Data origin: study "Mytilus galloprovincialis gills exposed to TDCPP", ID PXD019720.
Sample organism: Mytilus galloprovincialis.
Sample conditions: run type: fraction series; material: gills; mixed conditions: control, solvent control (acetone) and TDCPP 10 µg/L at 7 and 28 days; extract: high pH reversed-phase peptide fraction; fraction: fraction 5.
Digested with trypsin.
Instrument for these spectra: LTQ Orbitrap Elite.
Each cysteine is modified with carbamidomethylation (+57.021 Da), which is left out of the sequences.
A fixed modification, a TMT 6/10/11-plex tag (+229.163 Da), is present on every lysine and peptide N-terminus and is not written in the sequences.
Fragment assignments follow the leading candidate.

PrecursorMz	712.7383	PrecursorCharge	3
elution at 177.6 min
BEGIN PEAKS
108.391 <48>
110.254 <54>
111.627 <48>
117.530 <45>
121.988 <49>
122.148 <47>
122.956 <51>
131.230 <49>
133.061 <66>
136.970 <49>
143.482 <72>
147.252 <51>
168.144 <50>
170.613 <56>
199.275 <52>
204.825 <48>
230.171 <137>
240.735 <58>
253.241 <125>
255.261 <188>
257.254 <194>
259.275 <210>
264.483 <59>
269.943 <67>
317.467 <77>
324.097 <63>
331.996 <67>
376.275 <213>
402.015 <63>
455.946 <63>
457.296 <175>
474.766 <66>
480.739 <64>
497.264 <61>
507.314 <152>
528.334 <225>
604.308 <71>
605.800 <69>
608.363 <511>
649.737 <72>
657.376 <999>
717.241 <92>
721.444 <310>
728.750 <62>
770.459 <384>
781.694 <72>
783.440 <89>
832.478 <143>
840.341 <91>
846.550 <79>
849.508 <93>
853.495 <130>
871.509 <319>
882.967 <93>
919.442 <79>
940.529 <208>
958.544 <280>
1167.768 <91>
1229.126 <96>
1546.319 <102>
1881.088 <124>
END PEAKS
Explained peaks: intact tag (230.171) | y1 (376.275) | b2 (457.296) | y2 (507.314) | b3 (528.334) | y3 (608.363) | b4 (657.376) | y4 (721.444) | b5 (770.459) | y5-NH3 (832.478) | y5 (849.508) | b6-H2O (853.495) | b6 (871.509) | b7-H2O (940.529) | b7 (958.544)
First choice: QVAELTSITDQLTMK
Match confidence: 0.99
Modified residues: only the fixed ones
Formula: C87[13C]8H164N20[15N]2O30S
Error: +0.8 ppm
Matched intensity: 55%
Cleavages seen: 11 of 14
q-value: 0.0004
Observed mass: 2135.193 Da